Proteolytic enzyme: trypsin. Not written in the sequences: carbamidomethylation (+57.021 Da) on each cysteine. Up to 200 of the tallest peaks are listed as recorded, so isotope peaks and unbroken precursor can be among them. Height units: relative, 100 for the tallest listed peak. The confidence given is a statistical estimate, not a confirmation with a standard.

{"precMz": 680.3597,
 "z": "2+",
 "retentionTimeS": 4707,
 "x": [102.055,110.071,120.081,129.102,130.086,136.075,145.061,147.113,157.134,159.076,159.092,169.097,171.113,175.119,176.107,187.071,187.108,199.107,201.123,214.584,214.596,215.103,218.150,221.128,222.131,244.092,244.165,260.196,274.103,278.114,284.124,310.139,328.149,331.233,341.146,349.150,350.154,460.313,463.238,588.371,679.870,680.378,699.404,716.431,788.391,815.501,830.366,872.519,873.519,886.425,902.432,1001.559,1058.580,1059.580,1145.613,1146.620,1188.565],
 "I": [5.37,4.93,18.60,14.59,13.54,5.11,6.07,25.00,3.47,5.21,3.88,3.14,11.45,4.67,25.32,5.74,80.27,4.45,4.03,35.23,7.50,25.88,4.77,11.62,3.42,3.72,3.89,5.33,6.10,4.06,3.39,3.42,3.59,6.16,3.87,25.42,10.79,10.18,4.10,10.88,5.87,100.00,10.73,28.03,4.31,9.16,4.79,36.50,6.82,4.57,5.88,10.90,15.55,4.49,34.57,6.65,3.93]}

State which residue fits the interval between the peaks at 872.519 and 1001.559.
The interval measures 129.040 and matches glutamate (E), residue mass 129.043.

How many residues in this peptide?
Its length is 13 residues.

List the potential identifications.
DVSGEGVQQSLLK, confident

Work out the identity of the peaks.
147.113 [y1], 260.196 [y2], 460.313 [y4], 588.371 [y5], 716.431 [y6], 815.501 [y7], 872.519 [y8], 1001.559 [y9], 1058.580 [y10], 1145.613 [y11], 215.103 [b2], 129.102 [y1-H2O], 130.086 [y1-NH3], 699.404 [y6-NH3], 284.124 [b3-H2O], 341.146 [b4-H2O], 187.108 [a2], 145.061 [int. SG], 159.076 [int. GE-CO], 187.071 [int. GE], 201.123 [int. SL], 244.092 [int. GEG], 274.103 [int. SGE], 102.055 [immonium E], 873.519 [y8 M+1], 1059.580 [y10 M+1], 1146.620 [y11 M+1]

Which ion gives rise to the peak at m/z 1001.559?
Peak m/z 1001.559 -> y9: the last 9 residues (EGVQQSLLK), charge 1+.